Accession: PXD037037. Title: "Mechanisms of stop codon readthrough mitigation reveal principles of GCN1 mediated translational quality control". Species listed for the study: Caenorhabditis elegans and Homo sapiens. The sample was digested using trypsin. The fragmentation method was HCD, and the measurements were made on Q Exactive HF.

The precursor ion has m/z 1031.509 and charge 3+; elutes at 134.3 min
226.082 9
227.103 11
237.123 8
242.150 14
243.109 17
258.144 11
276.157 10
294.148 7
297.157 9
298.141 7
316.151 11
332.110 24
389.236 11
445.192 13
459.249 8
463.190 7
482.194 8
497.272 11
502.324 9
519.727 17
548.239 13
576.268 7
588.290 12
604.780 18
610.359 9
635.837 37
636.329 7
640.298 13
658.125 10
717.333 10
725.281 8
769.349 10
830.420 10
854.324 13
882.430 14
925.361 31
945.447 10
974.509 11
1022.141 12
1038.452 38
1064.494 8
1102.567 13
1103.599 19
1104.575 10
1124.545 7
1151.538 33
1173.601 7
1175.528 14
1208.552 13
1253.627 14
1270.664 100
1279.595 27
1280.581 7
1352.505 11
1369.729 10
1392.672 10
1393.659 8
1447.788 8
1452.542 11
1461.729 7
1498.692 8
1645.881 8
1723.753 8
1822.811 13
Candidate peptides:
1. SQHEENEALLGAISEDVPAQENTQLIEK | 0.99
Modified residues: none
Elemental formula: C130H210N36O51
Calculated monoisotopic mass: 3091.4946 Da
Source protein: ABC-type glutathione-S-conjugate transporter (mrp-2, Q94137)
Neutral mass: 3091.505 Da
Peak labels:
226.082 9 unassigned
227.103 11 unassigned
237.123 8 unassigned
242.150 14 internal-QL
243.109 17 unassigned
258.144 11 y2-H2O
276.157 10 y2
294.148 7 unassigned
297.157 9 internal-PAQ
298.141 7 unassigned
316.151 11 unassigned
332.110 24 internal-SED
389.236 11 y3
445.192 13 internal-ISED
459.249 8 unassigned
463.190 7 b8++
482.194 8 b4
497.272 11 unassigned
502.324 9 y4
519.727 17 b9++
548.239 13 unassigned
576.268 7 b10++
588.290 12 unassigned
604.780 18 b11++
610.359 9 unassigned
635.837 37 y11++
636.329 7 unassigned
640.298 13 b12++
658.125 10 unassigned
717.333 10 unassigned
725.281 8 b6
769.349 10 unassigned
830.420 10 unassigned
854.324 13 b7
882.430 14 unassigned
925.361 31 b8
945.447 10 unassigned
974.509 11 y8
1022.141 12 unassigned
1038.452 38 b9
1064.494 8 unassigned
1102.567 13 y9
1103.599 19 unassigned
1104.575 10 unassigned
1124.545 7 unassigned
1151.538 33 b10
1173.601 7 y10
1175.528 14 unassigned
1208.552 13 b11
1253.627 14 y11-NH3
1270.664 100 y11
1279.595 27 b12
1280.581 7 unassigned
1352.505 11 unassigned
1369.729 10 y12
1392.672 10 b13
1393.659 8 unassigned
1447.788 8 unassigned
1452.542 11 unassigned
1461.729 7 unassigned
1498.692 8 unassigned
1645.881 8 unassigned
1723.753 8 b16
1822.811 13 b17